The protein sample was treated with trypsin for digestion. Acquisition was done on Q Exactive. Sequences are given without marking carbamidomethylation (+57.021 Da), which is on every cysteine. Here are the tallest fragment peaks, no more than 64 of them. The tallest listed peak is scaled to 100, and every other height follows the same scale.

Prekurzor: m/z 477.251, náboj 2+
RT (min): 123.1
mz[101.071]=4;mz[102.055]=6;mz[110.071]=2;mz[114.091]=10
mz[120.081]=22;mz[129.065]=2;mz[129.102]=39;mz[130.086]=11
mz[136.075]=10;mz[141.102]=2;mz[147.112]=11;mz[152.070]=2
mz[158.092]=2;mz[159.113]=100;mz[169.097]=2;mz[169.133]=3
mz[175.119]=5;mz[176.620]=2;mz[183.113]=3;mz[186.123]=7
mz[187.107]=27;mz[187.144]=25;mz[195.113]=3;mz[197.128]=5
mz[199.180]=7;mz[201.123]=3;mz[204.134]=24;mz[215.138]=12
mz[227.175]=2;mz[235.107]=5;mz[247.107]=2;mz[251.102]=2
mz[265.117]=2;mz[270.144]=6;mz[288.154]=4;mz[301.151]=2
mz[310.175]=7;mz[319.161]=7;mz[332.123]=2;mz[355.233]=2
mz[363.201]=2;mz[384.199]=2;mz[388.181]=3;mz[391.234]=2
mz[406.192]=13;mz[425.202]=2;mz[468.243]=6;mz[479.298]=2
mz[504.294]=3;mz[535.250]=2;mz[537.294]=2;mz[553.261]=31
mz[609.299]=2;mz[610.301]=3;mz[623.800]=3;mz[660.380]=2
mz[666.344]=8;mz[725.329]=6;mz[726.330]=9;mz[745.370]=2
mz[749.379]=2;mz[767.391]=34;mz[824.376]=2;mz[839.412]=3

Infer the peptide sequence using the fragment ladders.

Charge 2+ and m/z 477.251 put the neutral mass of the precursor at 952.487 Da.

For the y series, read from the C-terminus and start from water plus a proton (19.018):
y1 147.112: +128.094 = K
y2 204.134: +57.022 = G
y3 319.161: +115.027 = D
y4 406.192: +87.031 = S
y5 553.261: +147.069 = F
y6 666.344: +113.083 = L/I
y7 767.391: +101.047 = T
Subtract the last y ion from the whole peptide (MH+): 186.10 = possibly S + V (order not shown)

Series: b; read from: N-terminus; start: a proton (1.007):
b2 187.107: +186.100 = possibly S + V (order not shown)
b3 288.154: +101.047 = T

The steps fix [186.100 Da]TLFSDGK, where a mass stands for residues that they leave open. Read L as L or I.

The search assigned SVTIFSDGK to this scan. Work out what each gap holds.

Gap 186.100 -> SV (186.100)
Calculated mass 952.487 Da; observed 952.487 Da.

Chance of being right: 99%
Marked peaks:
| m/z | ion |
|---|---|
| 120.081 | Imm-F |
| 129.102 | y1-H2O |
| 130.086 | y1-NH3 |
| 147.112 | y1 |
| 159.113 | a2 |
| 169.097 | b2-H2O |
| 183.113 | internal VT-H2O |
| 186.123 | y2-H2O |
| 187.107 | b2 |
| 187.144 | internal TI-CO |
| 197.128 | internal TI-H2O |
| 201.123 | internal VT |
| 204.134 | y2 |
| 215.138 | internal TI |
| 235.107 | internal FS |
| 270.144 | b3-H2O |
| 288.154 | b3 |
| 301.151 | y3-H2O |
| 319.161 | y3 |
| 384.199 | y7 2+ |
| 388.181 | y4-H2O |
| 406.192 | y4 |
| 468.243 | prec-H2O 2+ |
| 535.250 | y5-H2O |
| 553.261 | y5 |
| 666.344 | y6 |
| 749.379 | y7-H2O |
| 767.391 | y7 |